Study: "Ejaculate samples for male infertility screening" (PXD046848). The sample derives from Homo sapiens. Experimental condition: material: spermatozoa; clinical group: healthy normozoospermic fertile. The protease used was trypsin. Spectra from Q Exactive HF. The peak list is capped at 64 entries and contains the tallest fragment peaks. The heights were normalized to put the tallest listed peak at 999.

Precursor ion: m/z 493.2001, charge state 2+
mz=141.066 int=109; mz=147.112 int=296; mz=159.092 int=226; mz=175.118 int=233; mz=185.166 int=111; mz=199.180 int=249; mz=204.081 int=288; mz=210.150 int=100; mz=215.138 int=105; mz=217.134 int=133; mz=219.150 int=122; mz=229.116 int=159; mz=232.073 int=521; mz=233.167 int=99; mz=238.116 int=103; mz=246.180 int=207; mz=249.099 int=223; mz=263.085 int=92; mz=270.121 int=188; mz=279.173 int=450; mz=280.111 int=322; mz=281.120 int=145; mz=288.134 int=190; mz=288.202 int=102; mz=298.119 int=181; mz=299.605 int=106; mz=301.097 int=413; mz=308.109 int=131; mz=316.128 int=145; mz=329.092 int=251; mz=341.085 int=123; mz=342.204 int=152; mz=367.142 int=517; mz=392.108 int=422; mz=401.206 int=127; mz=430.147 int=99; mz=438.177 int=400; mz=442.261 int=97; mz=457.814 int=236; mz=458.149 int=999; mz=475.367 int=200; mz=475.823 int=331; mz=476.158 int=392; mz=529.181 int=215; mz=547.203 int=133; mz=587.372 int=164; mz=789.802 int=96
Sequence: EWC(+57.02)AC(+57.02)FL
Posterior probability: 90%
Formula: C44H60N10O12S2 | Error: +2.3 ppm | Matched intensity: 31% | Cleavages seen: 4 of 6 | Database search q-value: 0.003 | From protein: Barrier-to-autointegration factor-like protein (BANF2, Q9H503) | Protein positions: 84-90 | Species: Homo sapiens | Observed mass: 984.386 Da
Peak identities:
- b3-H2O, 458.149
- y2, 279.173
- internal C(+57.02)AC(+57.02), 392.108
- b3, 476.158
- Imm-W, 159.092
- b4-H2O, 529.181
- a2, 288.134
- b2-H2O, 298.119
- b2, 316.128
- b4, 547.203